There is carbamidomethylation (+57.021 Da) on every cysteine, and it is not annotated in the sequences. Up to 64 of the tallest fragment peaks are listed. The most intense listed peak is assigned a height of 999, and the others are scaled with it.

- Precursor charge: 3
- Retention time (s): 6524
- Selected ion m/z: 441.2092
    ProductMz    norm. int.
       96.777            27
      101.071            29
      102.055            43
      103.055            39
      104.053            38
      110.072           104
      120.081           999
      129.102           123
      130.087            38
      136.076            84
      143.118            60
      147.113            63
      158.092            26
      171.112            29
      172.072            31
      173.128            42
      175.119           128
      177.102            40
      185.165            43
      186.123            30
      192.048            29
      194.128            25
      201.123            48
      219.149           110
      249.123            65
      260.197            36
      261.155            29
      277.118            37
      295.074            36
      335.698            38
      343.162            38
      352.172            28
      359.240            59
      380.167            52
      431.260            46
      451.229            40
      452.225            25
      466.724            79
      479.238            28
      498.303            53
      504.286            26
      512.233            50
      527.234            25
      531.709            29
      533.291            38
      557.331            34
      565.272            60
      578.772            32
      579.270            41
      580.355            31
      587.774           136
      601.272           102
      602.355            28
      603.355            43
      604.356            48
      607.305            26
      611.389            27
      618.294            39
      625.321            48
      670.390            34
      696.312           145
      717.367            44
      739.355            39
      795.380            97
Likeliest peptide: FGNAHVMNFER
Confidence: 99%
Not ruled out: none found
PTMs: none | Monoisotopic mass: 1320.6033 Da | Precursor error: +1.8 ppm | Share of listed intensity explained: 54% | Bonds covered: 7 of 10 | Neutral mass: 1320.606 Da | Termini: one end was not made by the enzyme | Order taken from the database: G2-A4, F9-E10
Assignments:
y1 175.119
y3 451.229
y4 565.272
y5 696.312
y6 795.380
y7^2 466.724
y10^2 587.774
b5 527.234
y1-NH3 158.092
y10-H2O^2 578.772
a2 177.102
internal GN 172.072
internal FE-CO 249.123
internal FE 277.118
internal GNAH 380.167
imm(E) 102.055
imm(M) 104.053
imm(H) 110.072
imm(F) 120.081
y10-H2O^2+i 579.270

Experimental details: Sample details: organism: Synechococcus; treatment: cyanophage infection. Digestion was done with trypsin. Fragmentation by HCD; spectra measured on Q Exactive.